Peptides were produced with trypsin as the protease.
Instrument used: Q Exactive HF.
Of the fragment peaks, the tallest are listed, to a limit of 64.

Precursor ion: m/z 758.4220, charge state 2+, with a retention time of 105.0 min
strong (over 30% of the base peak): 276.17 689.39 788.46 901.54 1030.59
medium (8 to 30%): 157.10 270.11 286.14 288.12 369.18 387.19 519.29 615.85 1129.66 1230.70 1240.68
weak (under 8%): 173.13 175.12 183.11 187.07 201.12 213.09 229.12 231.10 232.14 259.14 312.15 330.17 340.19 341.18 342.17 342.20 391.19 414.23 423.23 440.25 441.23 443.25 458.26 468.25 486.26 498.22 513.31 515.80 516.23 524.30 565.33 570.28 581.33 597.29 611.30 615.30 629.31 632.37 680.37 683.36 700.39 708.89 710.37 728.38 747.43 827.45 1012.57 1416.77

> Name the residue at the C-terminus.
The residue is arginine (R).

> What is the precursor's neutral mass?
The neutral mass is 1514.829 Da, from (m/z − 1.00728) × 2.

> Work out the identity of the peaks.
157.10 is b2, 173.13 is internal TV-CO, 175.12 is y1, 183.11 is internal TV-H2O, 187.07 is internal GE, 201.12 is internal TV, 213.09 is internal ET-H2O, 229.12 is internal VE, 231.10 is internal ET, 259.14 is y2-NH3, 270.11 is internal GET-H2O, 276.17 is y2, 286.14 is b3, 288.12 is internal GET, 312.15 is internal ETV-H2O, 330.17 is internal ETV, 342.20 is internal VEL, 369.18 is b4-H2O, 387.19 is b4, 391.19 is y3, 414.23 is internal GIKD, 443.25 is internal TVEL, 458.26 is a5, 468.25 is b5-H2O, 486.26 is b5, 515.80 is y9^2, 519.29 is y4, 565.33 is y10^2, 597.29 is b6-H2O, 615.30 is b6, 615.85 is y11^2, 632.37 is y5, 680.37 is y12^2, 689.39 is y6, 700.39 is a7, 708.89 is y13^2, 710.37 is b7-H2O, 728.38 is b7, 788.46 is y7, 827.45 is b8, 901.54 is y8, 1012.57 is y9-H2O, 1030.59 is y9, 1129.66 is y10, 1230.70 is y11, 1240.68 is b12, 1416.77 is y13

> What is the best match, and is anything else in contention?
1. VGETVELVGIKDTR (prob. 99%)

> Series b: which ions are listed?
b2, b3, b4, b5, b6, b7, b8 and b12.

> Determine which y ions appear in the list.
y1, y2, y3, y4, y5, y6, y7, y8, y9, y10, y11, y12 and y13.

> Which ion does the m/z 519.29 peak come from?
m/z 519.29 is identified as y4, representing the last 4 residues (KDTR), charge 1+.